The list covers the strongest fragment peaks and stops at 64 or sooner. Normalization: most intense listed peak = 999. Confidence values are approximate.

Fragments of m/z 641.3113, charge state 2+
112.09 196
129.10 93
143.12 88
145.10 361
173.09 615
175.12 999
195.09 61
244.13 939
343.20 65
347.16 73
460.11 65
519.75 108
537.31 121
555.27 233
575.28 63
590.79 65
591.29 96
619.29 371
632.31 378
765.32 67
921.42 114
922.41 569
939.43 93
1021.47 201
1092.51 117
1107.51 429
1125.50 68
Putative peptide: TAAVGSYERGDR, 0.99
PTMs: none; Formula: C52H84N18O20; Monoisotopic mass: 1280.6109 Da; Stretches of unproven order: G5-Y7, E8-R9, G10-D11
Assigned peaks: 112.09 -> immonium R-NH3 | 145.10 -> a(2)+ | 173.09 -> b(2)+ | 175.12 -> y(1)+ | 244.13 -> b(3)+ | 343.20 -> b(4)+ | 347.16 -> y(3)+ | 519.75 -> y(9)++ | 555.27 -> y(10)++ | 590.79 -> y(11)++ | 632.31 -> y(5)+ | 921.42 -> y(8)-H2O+ | 922.41 -> y(8)-NH3+ | 939.43 -> y(8)+ | 1021.47 -> y(9)-NH3+ | 1092.51 -> y(10)-NH3+ | 1107.51 -> b(11)+

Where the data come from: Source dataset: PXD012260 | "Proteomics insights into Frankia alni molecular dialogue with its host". The sample analysed here came from Frankia alni ACN14a. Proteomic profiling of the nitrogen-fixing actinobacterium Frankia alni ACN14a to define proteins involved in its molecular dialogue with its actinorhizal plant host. Recorded for this sample: strain: ACN14a. Cleaved with trypsin. The experiment used Q Exactive as its mass spectrometer.